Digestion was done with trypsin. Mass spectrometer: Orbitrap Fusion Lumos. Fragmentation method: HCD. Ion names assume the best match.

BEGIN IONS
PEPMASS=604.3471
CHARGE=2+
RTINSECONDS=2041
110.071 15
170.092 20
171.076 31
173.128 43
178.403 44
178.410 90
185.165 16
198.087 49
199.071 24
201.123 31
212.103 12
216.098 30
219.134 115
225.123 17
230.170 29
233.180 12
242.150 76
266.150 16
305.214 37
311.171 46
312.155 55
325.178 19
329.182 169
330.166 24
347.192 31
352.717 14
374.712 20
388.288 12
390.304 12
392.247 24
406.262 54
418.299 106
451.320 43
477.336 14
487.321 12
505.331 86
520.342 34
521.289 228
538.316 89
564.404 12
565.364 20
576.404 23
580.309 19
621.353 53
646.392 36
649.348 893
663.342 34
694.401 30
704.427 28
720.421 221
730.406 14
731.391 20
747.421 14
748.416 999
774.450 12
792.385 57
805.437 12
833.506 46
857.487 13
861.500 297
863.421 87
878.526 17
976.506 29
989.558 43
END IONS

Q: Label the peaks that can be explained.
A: 219.134 [y2+ +SL]; 347.192 [y3+ +Q]; 406.262 [b1+ +[TMTpro]-T]; 521.289 [b2+ +D]; 649.348 [b3+ +Q]; 748.416 [b4+ +V]; 861.500 [b5+ +I]; 989.558 [b6+ +Q]; 201.123 [y2-H2O+]; 329.182 [y3-H2O+]; 330.166 [y3-NH3+]; 730.406 [b4-H2O+]; 731.391 [b4-NH3+]; 621.353 [a3+]; 720.421 [a4+]; 833.506 [a5+]; 198.087 [internal QS-H2O]; 216.098 [internal QS]; 242.150 [internal IQ]; 305.214 [intact tag]

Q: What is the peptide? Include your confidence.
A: [TMTpro]-TDQVIQSL
How sure: secure

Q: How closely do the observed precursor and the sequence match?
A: Referenced to the computed m/z of 604.3463, the error is +1.3 ppm.

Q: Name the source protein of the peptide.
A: Ubiquitin-conjugating enzyme E2 L3 (UBE2L3, P68036), residues 101 to 108; number of other genes with the same peptide: 1.

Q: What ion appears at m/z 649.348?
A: At m/z 649.348 the ion is b3+, which denotes the first 3 residues (TDQ), charge 1+.

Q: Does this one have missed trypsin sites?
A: No missed cleavages.